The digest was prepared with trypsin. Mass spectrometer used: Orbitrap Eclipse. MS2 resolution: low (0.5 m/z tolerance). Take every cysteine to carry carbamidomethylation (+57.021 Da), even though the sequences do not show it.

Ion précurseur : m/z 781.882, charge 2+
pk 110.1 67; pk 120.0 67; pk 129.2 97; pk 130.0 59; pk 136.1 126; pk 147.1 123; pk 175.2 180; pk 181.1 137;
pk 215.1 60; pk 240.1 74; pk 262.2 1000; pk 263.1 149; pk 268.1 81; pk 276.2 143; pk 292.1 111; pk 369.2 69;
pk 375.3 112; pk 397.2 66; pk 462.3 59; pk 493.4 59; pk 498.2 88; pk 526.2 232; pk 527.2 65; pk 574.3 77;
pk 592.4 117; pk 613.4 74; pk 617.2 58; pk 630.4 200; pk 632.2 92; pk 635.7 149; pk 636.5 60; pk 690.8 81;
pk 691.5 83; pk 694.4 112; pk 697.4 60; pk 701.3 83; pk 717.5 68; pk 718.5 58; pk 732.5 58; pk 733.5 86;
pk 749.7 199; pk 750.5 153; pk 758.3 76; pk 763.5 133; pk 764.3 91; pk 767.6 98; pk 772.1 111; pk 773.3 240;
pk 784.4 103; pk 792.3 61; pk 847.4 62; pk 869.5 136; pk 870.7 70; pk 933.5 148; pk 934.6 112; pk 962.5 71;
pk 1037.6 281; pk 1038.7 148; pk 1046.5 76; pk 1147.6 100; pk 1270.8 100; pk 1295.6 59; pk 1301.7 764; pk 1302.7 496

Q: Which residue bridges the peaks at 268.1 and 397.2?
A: The gap equals 129.1 and corresponds to glutamate (E), which has a residue mass of 129.0.

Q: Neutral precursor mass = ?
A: 1561.749 Da, from (m/z − 1.00728) × 2.

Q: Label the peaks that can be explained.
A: 175.2: y1, 240.1: a2, 262.2: y2, 268.1: b2, 369.2: a3, 397.2: b3, 498.2: a4, 526.2: b4, 527.2: b4 isotope, 613.4: y6-NH3, 630.4: y6, 694.4: b6, 701.3: y7, 717.5: y14-H2O++, 869.5: y9, 870.7: y9 isotope, 933.5: b9, 934.6: b9 isotope, 1037.6: y11, 1038.7: y11 isotope, 1295.6: y13, 1301.7: b13, 1302.7: b13 isotope

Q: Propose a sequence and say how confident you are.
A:
#1 [Gln->pyro-Glu]-QREEPAPAAPGVDSR: firm, 99%